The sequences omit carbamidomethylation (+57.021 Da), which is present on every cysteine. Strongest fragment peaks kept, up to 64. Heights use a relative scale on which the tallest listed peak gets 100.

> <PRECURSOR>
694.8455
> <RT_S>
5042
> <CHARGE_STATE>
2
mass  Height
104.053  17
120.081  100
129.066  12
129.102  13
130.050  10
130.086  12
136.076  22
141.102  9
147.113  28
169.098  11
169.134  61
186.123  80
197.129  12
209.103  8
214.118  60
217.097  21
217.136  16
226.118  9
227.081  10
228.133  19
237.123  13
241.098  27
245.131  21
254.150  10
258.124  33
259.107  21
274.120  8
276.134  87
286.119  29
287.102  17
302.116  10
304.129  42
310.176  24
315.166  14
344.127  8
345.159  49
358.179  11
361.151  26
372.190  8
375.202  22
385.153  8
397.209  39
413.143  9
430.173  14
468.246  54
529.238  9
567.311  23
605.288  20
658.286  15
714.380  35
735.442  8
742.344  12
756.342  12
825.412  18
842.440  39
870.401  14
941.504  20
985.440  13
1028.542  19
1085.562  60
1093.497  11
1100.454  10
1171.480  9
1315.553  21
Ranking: {"[+42.0106]-NFGSVQFVASYK": "99%"}
PTMs: acetylation on the N-terminus | Chemical formula: C65H93N15O19 | Calculated mass: 1387.6772 Da | Bond coverage: 10 of 11 | Protein: Lactadherin (MFGE8, Q08431) | Observed mass: 1387.676 Da | Stretches of unproven order: N1-F2
Fragment assignments: 120.081 (F immonium) | 129.066 (a1) | 129.102 (y1-H2O) | 130.086 (y1-NH3) | 136.076 (Y immonium) | 147.113 (y1) | 228.133 (int VQ) | 276.134 (a2) | 286.119 (b2-H2O) | 287.102 (b2-NH3) | 304.129 (b2) | 310.176 (y2) | 315.166 (int SVQ) | 344.127 (b3-NH3) | 361.151 (b3) | 372.190 (int GSVQ) | 375.202 (int VQF) | 397.209 (y3) | 430.173 (b4-H2O) | 468.246 (y4) | 529.238 (b5-H2O) | 567.311 (y5) | 658.286 (b6-NH3) | 714.380 (y6) | 825.412 (y7-NH3) | 842.440 (y7) | 941.504 (y8) | 1028.542 (y9) | 1085.562 (y10)

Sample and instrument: The sample was sourced from Homo sapiens. The protein sample was treated with trypsin for digestion. The technique used to fragment the peptides was HCD.